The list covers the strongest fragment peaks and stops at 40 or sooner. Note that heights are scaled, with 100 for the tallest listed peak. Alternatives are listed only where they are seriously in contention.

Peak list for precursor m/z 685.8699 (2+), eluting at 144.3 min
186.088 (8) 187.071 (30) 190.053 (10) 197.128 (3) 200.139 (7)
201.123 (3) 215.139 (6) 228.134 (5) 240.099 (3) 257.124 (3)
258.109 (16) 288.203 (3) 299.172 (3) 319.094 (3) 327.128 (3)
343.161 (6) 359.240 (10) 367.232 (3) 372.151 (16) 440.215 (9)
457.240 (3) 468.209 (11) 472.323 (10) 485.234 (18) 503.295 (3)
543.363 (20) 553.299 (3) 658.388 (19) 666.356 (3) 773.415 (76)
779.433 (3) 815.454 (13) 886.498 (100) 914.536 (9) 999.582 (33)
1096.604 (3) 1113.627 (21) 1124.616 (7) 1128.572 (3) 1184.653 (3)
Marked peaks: 288.203 y2, 359.240 y3, 472.323 y4, 543.363 y5, 658.388 y6, 773.415 y7, 886.498 y8, 999.582 y9, 1113.627 y10, 1184.653 y11, 187.071 b2, 258.109 b3, 372.151 b4, 485.234 b5, 1096.604 y10-17, 240.099 b3-18, 468.209 b5-17, 457.240 a5, 186.088 internal AN, 200.139 internal NL-28, 228.134 internal NL, 257.124 internal AAN, 299.172 internal ANL
ID: DAANLLN(+0.98)DALAIR (prob. 0.99)
Molecular formula: C58H99N17O21
Precursor mass error: +3.7 ppm
Residues whose order the peaks leave open: D1-A2, I12-R13

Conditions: The sample was prepared from Homo sapiens. Experimental condition: run type: fraction series; material: cell lysate tryptic digest; method: 2D SCX-RP UHPLC-MS/MS, long gradients; fraction: SCX 10 mM salt step. For digestion, trypsin was used. Fragmentation was done with HCD.